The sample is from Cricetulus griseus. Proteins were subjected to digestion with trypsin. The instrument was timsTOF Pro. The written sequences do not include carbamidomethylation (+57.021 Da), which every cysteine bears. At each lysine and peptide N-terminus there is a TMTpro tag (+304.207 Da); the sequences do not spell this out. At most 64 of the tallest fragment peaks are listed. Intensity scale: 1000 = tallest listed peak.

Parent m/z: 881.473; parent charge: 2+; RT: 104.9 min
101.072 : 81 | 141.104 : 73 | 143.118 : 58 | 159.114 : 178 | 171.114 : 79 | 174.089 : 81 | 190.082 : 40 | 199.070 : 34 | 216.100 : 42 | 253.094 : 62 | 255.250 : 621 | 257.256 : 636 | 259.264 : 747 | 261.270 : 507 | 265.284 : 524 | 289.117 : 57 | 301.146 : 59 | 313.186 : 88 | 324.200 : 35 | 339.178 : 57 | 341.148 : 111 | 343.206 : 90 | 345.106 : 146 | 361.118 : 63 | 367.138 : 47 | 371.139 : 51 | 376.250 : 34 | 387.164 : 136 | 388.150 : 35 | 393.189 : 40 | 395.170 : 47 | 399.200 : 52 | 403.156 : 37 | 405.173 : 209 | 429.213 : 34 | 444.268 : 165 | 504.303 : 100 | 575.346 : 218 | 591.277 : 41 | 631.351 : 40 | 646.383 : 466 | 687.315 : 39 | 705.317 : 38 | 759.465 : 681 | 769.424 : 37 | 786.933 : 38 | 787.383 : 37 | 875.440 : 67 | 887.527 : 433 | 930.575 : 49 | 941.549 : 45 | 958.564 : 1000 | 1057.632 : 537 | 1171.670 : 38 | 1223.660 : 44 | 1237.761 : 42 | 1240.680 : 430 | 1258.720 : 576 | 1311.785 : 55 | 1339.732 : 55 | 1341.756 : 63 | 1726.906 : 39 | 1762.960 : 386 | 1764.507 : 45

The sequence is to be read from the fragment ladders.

The precursor's neutral mass is 1760.931 Da, given m/z 881.473 and charge 2+.

In the y series, reading runs from the C-terminus and begins at water plus a proton (19.018):
y2 190.082: +171.064 = a gap that may be G + N (this step gives no order)
y4 405.173: +215.091 = a gap that may be N + T, or Q + S (this step gives no order)
y6 591.277: +186.104 = a gap that may be S + V (this step gives no order)
y7 705.317: +114.040 = N
What remains between the final y ion and the whole peptide (MH+)? 1056.62 = a stretch of undetermined residues

The b ions, taken from the N-terminus, build up from a proton (1.007):
b1 376.250: +375.243 = A with the terminal +304.21
b3 575.346: +199.096 = a gap that may be A + Q (this step gives no order)
b4 646.383: +71.037 = A
b5 759.465: +113.082 = L/I
b6 887.527: +128.062 = Q
b7 958.564: +71.037 = A
b8 1057.632: +99.068 = V
b9 1171.670: +114.038 = N
b10 1258.720: +87.050 = S

Joining the ladders at b 1258.720 and y 405.173: 99.05 = V

These singly charged ions give only part of the sequence: A<gap 199.096>ALQAVNSV<gap 215.091><gap 171.064>. L stands for leucine or isoleucine, which have the same mass.

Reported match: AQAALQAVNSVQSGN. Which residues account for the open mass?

QA accounts for the 199.096 gap (calc. 199.096).
QS accounts for the 215.091 gap (calc. 215.091).
GN accounts for the 171.064 gap (calc. 171.064).
The whole peptide comes to 1760.934 Da, against 1760.931 measured.

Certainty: 99%
Labelled peaks: 101.072 immonium Q | 143.118 internal-AV-CO | 171.114 internal-AV | 190.082 y2 | 313.186 internal-ALQ | 376.250 b1 | 387.164 y4-H2O | 388.150 y4-NH3 | 405.173 y4 | 575.346 b3 | 591.277 y6 | 646.383 b4 | 705.317 y7 | 759.465 b5 | 887.527 b6 | 958.564 b7 | 1057.632 b8 | 1171.670 b9 | 1258.720 b10